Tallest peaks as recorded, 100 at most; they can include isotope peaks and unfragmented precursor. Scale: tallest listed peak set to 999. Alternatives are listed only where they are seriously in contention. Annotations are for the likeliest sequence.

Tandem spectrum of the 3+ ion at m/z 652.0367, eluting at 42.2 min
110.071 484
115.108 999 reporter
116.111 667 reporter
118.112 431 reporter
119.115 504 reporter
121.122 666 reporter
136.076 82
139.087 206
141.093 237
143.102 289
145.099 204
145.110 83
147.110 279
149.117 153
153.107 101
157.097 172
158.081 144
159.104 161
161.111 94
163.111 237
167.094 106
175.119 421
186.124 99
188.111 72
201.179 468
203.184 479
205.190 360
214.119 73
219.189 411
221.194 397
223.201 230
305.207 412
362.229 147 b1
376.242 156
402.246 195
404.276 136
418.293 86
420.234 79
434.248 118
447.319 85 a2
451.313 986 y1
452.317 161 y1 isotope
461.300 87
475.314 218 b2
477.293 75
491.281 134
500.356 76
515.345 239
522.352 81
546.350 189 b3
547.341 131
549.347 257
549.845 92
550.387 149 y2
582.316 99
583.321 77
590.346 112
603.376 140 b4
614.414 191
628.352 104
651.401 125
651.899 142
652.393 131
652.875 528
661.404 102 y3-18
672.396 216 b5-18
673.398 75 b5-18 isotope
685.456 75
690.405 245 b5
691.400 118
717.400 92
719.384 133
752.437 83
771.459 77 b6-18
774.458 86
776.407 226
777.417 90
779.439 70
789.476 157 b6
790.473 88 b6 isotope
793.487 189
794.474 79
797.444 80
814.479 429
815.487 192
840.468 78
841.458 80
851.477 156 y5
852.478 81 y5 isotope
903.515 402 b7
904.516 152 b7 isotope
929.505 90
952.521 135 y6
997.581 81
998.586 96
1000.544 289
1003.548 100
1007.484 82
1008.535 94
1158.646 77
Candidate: (itraq8)-GIAGSVNVTGDEVK(itraq8)
Chance of being right: 0.99
Modifications: an iTRAQ 8-plex tag on the N-terminus and an iTRAQ 8-plex tag on K14 | Formula: C70[13C]14H144N22[15N]2O28 | Calculated monoisotopic mass: 1953.0992 Da | Intensity explained: 36% | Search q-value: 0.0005 | Observed mass: 1953.088 Da | Termini: one end was not made by the enzyme | Order taken from the database: G10-E12

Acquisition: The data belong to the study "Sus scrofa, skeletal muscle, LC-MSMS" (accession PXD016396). Sample organism: Sus scrofa domesticus. The protease here was trypsin. Setup: Orbitrap Fusion, HCD.